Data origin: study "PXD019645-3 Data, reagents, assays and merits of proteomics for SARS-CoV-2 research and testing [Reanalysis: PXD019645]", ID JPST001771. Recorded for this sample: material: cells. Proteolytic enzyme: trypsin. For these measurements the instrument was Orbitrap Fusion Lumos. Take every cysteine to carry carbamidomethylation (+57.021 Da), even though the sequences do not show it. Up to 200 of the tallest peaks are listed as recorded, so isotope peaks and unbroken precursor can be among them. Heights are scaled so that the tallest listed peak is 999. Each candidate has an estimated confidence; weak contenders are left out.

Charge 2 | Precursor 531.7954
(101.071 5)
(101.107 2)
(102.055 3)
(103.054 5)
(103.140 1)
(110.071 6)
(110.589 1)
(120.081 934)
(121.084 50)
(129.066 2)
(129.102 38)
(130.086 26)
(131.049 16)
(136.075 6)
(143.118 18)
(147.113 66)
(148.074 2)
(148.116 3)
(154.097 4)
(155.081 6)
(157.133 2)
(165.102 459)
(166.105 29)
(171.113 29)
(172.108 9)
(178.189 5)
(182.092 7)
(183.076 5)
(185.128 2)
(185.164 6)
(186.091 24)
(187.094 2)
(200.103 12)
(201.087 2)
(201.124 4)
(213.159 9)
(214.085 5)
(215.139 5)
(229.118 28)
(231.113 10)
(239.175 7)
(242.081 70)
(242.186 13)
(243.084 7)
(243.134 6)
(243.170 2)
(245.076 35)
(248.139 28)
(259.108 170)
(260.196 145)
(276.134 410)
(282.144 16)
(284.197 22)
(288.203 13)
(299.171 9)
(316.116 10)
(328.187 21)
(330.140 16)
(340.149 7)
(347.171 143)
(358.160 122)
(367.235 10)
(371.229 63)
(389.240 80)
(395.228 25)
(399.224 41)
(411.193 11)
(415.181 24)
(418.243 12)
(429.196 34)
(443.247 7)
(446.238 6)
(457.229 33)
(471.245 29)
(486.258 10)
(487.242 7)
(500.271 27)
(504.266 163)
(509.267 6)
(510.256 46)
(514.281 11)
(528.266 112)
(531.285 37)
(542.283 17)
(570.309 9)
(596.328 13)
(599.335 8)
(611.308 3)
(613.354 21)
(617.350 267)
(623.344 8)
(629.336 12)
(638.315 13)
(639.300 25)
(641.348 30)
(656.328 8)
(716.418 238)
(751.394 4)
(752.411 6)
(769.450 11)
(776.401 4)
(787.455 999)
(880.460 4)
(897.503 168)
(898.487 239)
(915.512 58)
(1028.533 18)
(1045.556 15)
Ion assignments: 101.071 is imm. Q; 101.107 is imm. K; 102.055 is imm. E; 120.081 is imm. F; 121.084 is imm. F+i; 129.102 is y1-H2O; 130.086 is y1-NH3; 143.118 is internal-AV-CO; 147.113 is y1; 148.116 is y1+i; 171.113 is internal-AV; 172.108 is internal-QA-CO; 185.164 is internal-VL-CO; 200.103 is internal-QA; 201.124 is internal-LD-CO; 213.159 is internal-VL; 215.139 is internal-EL-CO; 229.118 is internal-LD; 242.186 is y2-H2O; 243.134 is internal-EL; 243.170 is y2-NH3; 245.076 is internal-DE; 248.139 is a2; 259.108 is b2-NH3; 260.196 is y2; 276.134 is b2; 284.197 is internal-AVL; 299.171 is internal-QAV; 328.187 is internal-VLD; 340.149 is internal-LDE-H2O; 347.171 is b3; 358.160 is internal-LDE; 371.229 is y3-H2O; 389.240 is y3; 399.224 is internal-AVLD; 418.243 is a4; 446.238 is b4; 457.229 is internal-VLDE; 471.245 is internal-LDEL; 486.258 is y4-H2O; 487.242 is y4-NH3; 504.266 is y4; 599.335 is y5-H2O; 617.350 is y5; 716.418 is y6; 769.450 is y7-H2O; 787.455 is y7; 897.503 is y8-H2O; 898.487 is y8-NH3; 915.512 is y8
Plausible peptides:
  FQAVLDELK, 99%
PTMs: none
Mass error: +0.5 ppm
Observed mass: 1061.576 Da